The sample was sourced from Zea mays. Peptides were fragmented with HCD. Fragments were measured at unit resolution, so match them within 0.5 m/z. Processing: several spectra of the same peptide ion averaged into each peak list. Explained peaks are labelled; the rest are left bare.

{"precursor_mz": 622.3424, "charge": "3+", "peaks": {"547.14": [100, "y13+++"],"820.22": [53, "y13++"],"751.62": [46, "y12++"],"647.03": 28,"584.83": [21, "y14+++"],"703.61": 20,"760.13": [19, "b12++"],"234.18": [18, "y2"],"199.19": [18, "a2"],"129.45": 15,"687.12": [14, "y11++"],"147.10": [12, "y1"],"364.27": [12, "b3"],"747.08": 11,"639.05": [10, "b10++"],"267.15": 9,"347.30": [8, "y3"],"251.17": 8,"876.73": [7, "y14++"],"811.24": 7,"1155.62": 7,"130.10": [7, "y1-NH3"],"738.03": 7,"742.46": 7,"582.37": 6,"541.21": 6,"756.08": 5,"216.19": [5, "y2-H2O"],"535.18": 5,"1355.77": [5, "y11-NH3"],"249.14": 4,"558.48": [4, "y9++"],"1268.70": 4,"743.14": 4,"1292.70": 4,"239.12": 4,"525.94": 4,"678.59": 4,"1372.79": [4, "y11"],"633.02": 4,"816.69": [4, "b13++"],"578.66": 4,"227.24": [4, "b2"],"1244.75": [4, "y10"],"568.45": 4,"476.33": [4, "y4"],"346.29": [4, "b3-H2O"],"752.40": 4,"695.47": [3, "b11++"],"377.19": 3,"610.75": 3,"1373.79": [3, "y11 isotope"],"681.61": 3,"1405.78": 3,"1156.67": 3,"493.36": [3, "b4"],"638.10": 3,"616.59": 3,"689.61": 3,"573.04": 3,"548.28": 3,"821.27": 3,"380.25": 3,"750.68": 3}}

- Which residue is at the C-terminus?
  K, that is, lysine.

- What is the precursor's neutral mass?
  Taking the proton mass 1.00728 off the m/z and then multiplying by 3 gives 1864.005 Da.

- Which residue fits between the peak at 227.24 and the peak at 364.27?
  Peak-to-peak difference 137.03; matches histidine (H), residue mass 137.06.

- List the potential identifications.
  - ILHEQEQLREIELSK: secure